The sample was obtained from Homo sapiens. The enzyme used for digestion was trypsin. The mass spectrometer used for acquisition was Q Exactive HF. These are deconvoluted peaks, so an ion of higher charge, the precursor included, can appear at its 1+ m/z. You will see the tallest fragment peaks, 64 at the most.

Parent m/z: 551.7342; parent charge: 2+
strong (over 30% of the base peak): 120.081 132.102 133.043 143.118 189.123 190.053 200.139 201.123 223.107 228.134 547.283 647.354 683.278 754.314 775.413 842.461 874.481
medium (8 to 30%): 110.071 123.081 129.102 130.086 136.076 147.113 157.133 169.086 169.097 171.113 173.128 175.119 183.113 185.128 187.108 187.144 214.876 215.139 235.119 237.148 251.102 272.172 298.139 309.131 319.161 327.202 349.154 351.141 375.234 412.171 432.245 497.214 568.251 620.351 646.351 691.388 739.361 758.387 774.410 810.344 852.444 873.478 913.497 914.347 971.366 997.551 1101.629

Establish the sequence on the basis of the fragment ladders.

The precursor's neutral mass is 1101.454 Da, given m/z 551.7342 and charge 2+.

Beginning at water plus a proton (19.018), read the y ions from the C-terminus:
y1 132.102: +113.084 = L/I
y2 189.123: +57.021 = G
y3 349.154: +160.031 = C(+57.02)
Last y ion to MH+: 753.31 = an unassigned stretch

The b series is read from the N-terminus and starts from a proton (1.007):
b2 235.119: +234.112 = tentatively A + Y, or F + S, or H + P, order unknown
b4 497.214: +262.095 = tentatively D + F, or M + M, order unknown
b5 568.251: +71.037 = A
b6 683.278: +115.027 = D
b7 754.314: +71.036 = A
b8 914.347: +160.033 = C(+57.02)
b9 971.366: +57.019 = G
Last b ion to whole peptide (MH+, less water): 113.08 = L/I

That gives {234.112}{262.095}ADAC(cam)GL; these steps do not settle the rest. L stands for leucine or isoleucine, which have the same mass.

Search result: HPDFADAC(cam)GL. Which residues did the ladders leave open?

HP accounts for the 234.112 gap (calc. 234.112).
DF accounts for the 262.095 gap (calc. 262.095).
Total: 1101.455 Da calculated, 1101.454 Da from the precursor.

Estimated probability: 0.99
Peaks accounted for: y2 (189.123) | b6 (683.278) | y1 (132.102) | immonium F (120.081) | immonium C(cam) (133.043) | b7 (754.314) | b2 (235.119) | b8 (914.347) | immonium H (110.071) | b9 (971.366) | y2-H2O (171.113) | b5 (568.251) | b4 (497.214) | y3 (349.154)